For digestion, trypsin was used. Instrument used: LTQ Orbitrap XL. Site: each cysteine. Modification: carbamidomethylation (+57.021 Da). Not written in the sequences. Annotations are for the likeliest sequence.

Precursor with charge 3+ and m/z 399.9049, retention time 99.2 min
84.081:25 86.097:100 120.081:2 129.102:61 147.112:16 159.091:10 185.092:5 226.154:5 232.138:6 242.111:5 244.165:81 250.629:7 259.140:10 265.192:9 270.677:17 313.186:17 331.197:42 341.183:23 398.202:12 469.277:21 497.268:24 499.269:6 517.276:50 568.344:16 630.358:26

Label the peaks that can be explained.
y1 (147.11), y2 (244.17), y3 (331.20), y4 (517.28), y4^2 (259.14), y5 (630.36), b5 (469.28), b6 (568.34), y1-H2O (129.10), y2-H2O (226.15), y3-H2O (313.19), y4-H2O (499.27), y4-NH3^2 (250.63), internal PS (185.09), internal PSG (242.11), internal PSGV (341.18), imm K-NH3 (84.08), imm L/I (86.10), imm W (159.09)

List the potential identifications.
* VKPSGVLWSPK | high

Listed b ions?
b5 and b6.

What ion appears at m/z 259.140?
m/z 259.140 represents y4^2, namely the last 4 residues (WSPK), charge 2+.

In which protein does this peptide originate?
Uncharacterized protein (PP_5516, A0A140FW71), residues 48 to 58.

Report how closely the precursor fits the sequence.
Calculated m/z 399.9045 implies an error of +0.9 ppm.